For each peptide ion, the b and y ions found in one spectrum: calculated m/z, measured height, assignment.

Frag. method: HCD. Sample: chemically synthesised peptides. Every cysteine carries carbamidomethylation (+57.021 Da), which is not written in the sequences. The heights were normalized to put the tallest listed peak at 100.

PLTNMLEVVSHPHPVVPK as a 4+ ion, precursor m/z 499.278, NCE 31
147.113;7 y1
211.144;4 b2
244.166;41 y2
270.181;4 y5²⁺
304.180;1 y8³⁺
312.192;5 b3
333.191;1 y9³⁺
343.234;3 y3
387.237;3 y7²⁺
399.236;2 y11³⁺
426.235;21 b4
455.767;1 y8²⁺
499.283;100 y9²⁺
539.355;7 y5
548.817;9 y10²⁺
557.275;21 b5
595.322;2 y16³⁺
598.351;9 y11²⁺
611.318;1 b11²⁺
662.872;15 y12²⁺
670.359;3 b6
676.414;1 y6
773.467;13 y7
799.402;4 b7
826.435;1 b15²⁺
841.956;1 y15²⁺
898.470;2 b8
910.526;1 y8
997.539;2 b9
997.558;2 y9
1084.571;1 b10

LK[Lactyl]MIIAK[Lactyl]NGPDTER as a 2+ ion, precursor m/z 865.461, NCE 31
175.119;67 y1
314.207;100 b2
405.209;8 y3
445.248;76 b3
520.236;4 y4
530.257;2 y9²⁺
558.332;21 b4
617.289;8 y5
674.310;16 y6
742.453;1 b6
788.353;24 y7
988.469;26 y8
1059.506;50 y9
1172.591;49 y10
1285.675;44 y11
1416.715;34 y12

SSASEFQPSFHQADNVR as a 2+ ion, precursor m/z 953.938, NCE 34
175.071;4 b2
175.119;11 y1
246.108;6 b3
274.187;3 y2
333.140;5 b4
388.230;24 y3
462.183;6 b5
503.257;7 y4
574.294;11 y5
585.786;14 y10²⁺
609.251;3 b6
702.353;11 y6
723.350;2 y12²⁺
737.310;3 b7
839.412;20 y7
986.480;5 y8
1073.512;11 y9
1170.565;100 y10
1298.624;8 y11
1445.692;8 y12
1574.735;4 y13